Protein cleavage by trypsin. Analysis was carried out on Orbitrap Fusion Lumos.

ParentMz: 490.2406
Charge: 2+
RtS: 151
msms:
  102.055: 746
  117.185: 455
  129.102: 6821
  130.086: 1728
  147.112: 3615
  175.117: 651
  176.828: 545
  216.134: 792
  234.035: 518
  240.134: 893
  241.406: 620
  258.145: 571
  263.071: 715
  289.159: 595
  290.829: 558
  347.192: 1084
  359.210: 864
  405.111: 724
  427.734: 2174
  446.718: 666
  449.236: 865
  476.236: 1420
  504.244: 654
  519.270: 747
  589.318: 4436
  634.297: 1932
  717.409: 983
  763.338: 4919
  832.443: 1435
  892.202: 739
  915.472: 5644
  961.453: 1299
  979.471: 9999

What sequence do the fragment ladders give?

At charge 2+, a precursor m/z of 490.2406 gives a neutral mass of 978.467 Da.

y ladder, starting at 19.018 for water plus a proton, read from the C-terminus:
y1 147.112: +128.094 = K
y3 347.192: +200.080 = a gap (could be A + E, in either order)
y4 476.236: +129.044 = E
y5 589.318: +113.082 = L/I
y6 717.409: +128.091 = K
y7 832.443: +115.034 = D
From: last y ion; to: whole peptide (MH+); difference: 147.03 = M(+15.99)

b ladder, starting at 1.007 for a proton, read from the N-terminus:
b2 263.071: +262.064 = a gap (could be D + M(+15.99), or M + M, in either order)
b4 504.244: +241.173 = a gap (could be K + L/I, in either order)

Together the steps give M[+15.9949]DKLE(200.080 Da)K, with each open stretch written as its mass. Leu and Ile weigh the same, so both are written L.

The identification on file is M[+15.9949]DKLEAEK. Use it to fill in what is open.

200.080: AE, 200.080 by calculation
Calculated mass 978.469 Da; observed 978.467 Da.

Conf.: 99%
Peak annotations: immonium E 102.055 | y(1)-H2O 129.102 | y(1)-NH3 130.086 | y(1) 147.112 | y(2)-H2O 258.145 | b(2) 263.071 | y(3) 347.192 | y(6) 2+ 359.210 | y(4) 476.236 | b(4) 504.244 | y(5) 589.318 | y(6) 717.409 | y(7) 832.443 | precursor 979.471